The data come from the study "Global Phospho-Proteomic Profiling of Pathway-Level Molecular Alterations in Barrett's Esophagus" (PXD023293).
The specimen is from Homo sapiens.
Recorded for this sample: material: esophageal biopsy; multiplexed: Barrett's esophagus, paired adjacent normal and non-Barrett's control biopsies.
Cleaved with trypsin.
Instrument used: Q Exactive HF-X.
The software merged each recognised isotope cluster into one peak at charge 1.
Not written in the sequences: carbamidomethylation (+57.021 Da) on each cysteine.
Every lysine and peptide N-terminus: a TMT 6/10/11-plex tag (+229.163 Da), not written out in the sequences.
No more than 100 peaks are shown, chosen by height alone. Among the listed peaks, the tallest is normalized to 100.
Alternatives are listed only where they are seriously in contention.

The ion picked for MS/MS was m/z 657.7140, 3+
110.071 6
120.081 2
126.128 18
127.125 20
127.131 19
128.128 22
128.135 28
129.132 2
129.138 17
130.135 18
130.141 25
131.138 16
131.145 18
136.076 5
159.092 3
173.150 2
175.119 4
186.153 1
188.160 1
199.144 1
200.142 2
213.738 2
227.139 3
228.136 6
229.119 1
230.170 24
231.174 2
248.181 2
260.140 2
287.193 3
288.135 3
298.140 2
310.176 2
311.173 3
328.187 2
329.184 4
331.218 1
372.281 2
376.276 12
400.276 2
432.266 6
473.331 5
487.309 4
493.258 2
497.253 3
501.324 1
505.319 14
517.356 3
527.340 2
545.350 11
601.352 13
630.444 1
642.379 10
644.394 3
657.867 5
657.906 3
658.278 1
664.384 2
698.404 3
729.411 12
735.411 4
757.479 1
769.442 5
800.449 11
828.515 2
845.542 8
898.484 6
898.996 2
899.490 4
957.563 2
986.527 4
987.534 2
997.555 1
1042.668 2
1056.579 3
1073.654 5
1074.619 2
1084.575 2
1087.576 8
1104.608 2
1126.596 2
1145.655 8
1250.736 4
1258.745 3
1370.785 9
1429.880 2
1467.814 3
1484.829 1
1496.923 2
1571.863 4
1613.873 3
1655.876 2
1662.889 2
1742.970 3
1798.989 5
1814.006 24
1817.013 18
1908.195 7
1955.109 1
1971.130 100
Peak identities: reporter (126.128); reporter (127.125); reporter (127.131); reporter (128.128); reporter (128.135); reporter (129.132); reporter (129.138); reporter (130.135); reporter (130.141); reporter (131.138); reporter (131.145); tag ion (230.170); tag ion M+1 (231.174); b1 (287.193); int. PAE (298.140); y3²⁺ (331.218); a2 (372.281); y1 (376.276); b2 (400.276); b3 (487.309); y2 (505.319); b4 (601.352); y3-NH3 (644.394); b5 (698.404); y4-NH3 (757.479); b6 (769.442); y5-NH3 (828.515); y5 (845.542); b7 (898.484); b7 M+1 (899.490); y6-NH3 (957.563); b8 (997.555); y7 (1073.654); b9 (1126.596); y10 (1370.785); y11-NH3 (1467.814); y11 (1484.829); y12 (1571.863); precursor (1971.130)
Candidate: GLSNPAEVEALREK, confident, 99%
Modified residues: only the fixed ones | Chemical formula: C80[13C]8H149N21[15N]2O27 | Precursor error: -0.0 ppm | Intensity explained: 64% | Bond coverage: 12 of 13 | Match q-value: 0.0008 | Observed mass: 1970.120 Da